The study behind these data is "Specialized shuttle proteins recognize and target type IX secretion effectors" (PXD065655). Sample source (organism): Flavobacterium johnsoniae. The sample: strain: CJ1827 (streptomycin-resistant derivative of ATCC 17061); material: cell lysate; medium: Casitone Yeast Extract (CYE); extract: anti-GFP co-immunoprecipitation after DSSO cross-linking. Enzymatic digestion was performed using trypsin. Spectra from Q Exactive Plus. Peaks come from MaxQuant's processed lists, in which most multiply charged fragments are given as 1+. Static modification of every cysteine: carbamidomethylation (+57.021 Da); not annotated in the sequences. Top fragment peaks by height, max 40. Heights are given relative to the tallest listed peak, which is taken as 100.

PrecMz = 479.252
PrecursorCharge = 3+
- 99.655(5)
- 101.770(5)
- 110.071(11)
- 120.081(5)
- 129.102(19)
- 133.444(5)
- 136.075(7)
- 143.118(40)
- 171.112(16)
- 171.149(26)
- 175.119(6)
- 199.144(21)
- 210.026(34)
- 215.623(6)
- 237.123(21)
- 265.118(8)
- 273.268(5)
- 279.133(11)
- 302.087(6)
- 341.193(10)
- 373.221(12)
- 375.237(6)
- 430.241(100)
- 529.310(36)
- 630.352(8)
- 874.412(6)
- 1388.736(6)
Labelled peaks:
430.241  y4
529.310  y5
171.149  a2
199.144  b2
237.123  int. TY-28
373.221  y3
265.118  int. TY
630.352  y6
136.075  imm Y
215.623  y4^2
874.412  y8
175.119  y1
Possible identities:
- VVTYVDETVGPTR	99%
Formula: C63H102N16O22 | Matched intensity: 58% | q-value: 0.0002 | Residues whose order the peaks leave open: T3-V5, D6-E7, P11-T12